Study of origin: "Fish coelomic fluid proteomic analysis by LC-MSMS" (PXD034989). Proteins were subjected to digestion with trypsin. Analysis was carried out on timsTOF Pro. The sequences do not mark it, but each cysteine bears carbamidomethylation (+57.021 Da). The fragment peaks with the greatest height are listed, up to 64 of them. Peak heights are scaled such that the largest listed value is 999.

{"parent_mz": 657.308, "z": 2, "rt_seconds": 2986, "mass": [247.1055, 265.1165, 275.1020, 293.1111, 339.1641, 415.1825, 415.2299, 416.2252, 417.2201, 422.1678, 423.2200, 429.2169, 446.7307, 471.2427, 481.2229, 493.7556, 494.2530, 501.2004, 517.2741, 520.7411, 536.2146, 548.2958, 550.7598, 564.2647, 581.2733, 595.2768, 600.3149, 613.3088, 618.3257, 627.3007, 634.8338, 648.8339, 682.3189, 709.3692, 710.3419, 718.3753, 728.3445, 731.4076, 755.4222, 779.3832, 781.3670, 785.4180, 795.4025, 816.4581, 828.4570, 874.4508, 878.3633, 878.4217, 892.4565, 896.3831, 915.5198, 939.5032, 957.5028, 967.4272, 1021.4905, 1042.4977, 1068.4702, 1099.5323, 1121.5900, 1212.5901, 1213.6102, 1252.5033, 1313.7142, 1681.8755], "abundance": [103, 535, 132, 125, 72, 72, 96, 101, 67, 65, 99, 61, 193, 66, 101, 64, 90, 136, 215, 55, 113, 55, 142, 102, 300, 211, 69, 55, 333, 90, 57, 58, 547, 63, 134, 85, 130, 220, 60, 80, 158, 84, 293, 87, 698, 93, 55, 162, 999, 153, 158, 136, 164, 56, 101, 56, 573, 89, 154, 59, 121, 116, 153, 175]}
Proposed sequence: EYEPLTTWM[+15.9949]K
Match probability: 0.99
Calculated mass: 1312.6009 Da
Share of listed intensity explained: 52%
Cleavages seen: 5 of 9
Observed mass: 1312.601 Da
Order taken from the database: E1-Y2, T7-K10
Peak annotations: a2 = 265.12; b2-H2O = 275.10; b2 = 293.11; y3-CH4SO = 416.23; y7(2+) = 446.73; b4-H2O = 501.20; y4-CH4SO = 517.27; internal TTWM[+15.9949] = 536.21; y4 = 581.27; y5-CH4SO = 618.33; y5 = 682.32; y6-CH4SO = 731.41; y6 = 795.40; y7-CH4SO = 828.46; y7-H2O = 874.45; y7 = 892.46; y8-CH4SO = 957.50; y8 = 1021.49
Likely co-fragmented peptide: LMTADWQYER [z=2] - y4 = 595.28; y6 = 896.38; y7 = 967.43; y8 = 1068.47